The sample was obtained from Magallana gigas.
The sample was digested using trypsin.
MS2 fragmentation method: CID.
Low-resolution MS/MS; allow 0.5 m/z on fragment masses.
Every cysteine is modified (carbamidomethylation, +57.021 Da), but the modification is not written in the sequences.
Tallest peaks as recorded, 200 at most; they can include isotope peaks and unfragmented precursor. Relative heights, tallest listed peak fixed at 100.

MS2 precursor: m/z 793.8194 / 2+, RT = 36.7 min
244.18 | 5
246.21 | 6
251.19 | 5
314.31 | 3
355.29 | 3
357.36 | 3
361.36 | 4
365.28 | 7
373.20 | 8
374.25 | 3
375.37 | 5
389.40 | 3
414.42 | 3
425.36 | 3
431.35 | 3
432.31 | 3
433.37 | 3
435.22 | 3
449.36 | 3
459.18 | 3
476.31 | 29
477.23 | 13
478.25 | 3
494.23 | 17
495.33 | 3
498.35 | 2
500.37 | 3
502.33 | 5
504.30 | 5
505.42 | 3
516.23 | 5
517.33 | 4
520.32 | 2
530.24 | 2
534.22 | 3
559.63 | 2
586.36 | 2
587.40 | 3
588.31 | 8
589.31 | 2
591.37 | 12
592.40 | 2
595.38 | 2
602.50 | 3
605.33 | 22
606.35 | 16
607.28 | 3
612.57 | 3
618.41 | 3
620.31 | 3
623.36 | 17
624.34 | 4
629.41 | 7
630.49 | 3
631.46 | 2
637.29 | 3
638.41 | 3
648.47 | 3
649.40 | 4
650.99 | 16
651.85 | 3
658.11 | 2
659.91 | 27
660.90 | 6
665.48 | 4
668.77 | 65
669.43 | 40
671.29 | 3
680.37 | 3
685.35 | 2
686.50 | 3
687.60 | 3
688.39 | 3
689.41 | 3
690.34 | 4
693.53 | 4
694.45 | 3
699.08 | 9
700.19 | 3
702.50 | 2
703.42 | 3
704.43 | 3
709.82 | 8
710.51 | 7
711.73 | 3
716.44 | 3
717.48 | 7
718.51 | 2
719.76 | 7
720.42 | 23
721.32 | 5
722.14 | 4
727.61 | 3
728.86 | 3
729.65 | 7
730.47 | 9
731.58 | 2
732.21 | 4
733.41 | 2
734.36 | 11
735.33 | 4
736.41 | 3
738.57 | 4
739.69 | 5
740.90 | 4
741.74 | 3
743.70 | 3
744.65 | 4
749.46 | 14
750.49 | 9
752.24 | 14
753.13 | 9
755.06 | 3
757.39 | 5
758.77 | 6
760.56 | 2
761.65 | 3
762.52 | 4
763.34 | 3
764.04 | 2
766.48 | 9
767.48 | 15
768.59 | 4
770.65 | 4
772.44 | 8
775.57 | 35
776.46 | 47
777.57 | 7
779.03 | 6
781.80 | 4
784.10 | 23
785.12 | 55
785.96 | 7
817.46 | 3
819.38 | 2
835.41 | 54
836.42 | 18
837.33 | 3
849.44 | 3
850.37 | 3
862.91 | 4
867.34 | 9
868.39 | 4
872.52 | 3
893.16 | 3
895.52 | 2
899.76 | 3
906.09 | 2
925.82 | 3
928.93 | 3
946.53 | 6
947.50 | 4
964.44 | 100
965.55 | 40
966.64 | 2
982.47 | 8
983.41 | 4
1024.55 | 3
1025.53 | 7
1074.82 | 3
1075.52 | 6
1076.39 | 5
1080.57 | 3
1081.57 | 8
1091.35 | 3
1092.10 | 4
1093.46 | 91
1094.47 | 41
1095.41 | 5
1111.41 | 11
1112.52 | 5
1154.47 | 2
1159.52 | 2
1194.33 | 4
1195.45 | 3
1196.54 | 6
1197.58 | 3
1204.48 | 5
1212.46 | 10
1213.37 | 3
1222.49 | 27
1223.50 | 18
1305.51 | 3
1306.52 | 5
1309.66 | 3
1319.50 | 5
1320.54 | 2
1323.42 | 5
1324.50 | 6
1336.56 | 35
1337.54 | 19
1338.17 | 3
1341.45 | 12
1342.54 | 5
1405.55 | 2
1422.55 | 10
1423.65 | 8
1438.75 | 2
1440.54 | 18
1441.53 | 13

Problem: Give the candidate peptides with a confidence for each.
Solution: SYNEEEDDETEVK
Estimated probability: 0.99
Not ruled out: none in contention

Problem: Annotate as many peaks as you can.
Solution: y2 at 246.21 | y4 at 476.31 | y5 at 605.33 | y6 at 720.42 | y7 at 835.41 | y8 at 964.44 | y9 at 1093.46 | y10 at 1222.49 | y11 at 1336.56 | y11^2 at 668.77 | b2 at 251.19 | b4 at 494.23 | b5 at 623.36 | b6 at 752.24 | b7 at 867.34 | b8 at 982.47 | b9 at 1111.41 | b10 at 1212.46 | b11 at 1341.45 | b12 at 1440.54 | y5-17 at 588.31 | y9-18 at 1075.52 | y10-18 at 1204.48 | y11-18^2 at 659.91 | b6-18 at 734.36 | b11-17 at 1324.50 | b12-18 at 1422.55 | precursor-18^2 at 785.12 | b4 isotope at 495.33 | y5-17 isotope at 589.31 | b5 isotope at 624.34 | y6 isotope at 721.32 | y7 isotope at 836.42 | b7 isotope at 868.39 | y8 isotope at 965.55 | b8 isotope at 983.41 | y9 isotope at 1094.47 | b9 isotope at 1112.52 | b10 isotope at 1213.37 | y10 isotope at 1223.50 | y11 isotope at 1337.54 | b11 isotope at 1342.54 | b12-18 isotope at 1423.65 | b12 isotope at 1441.53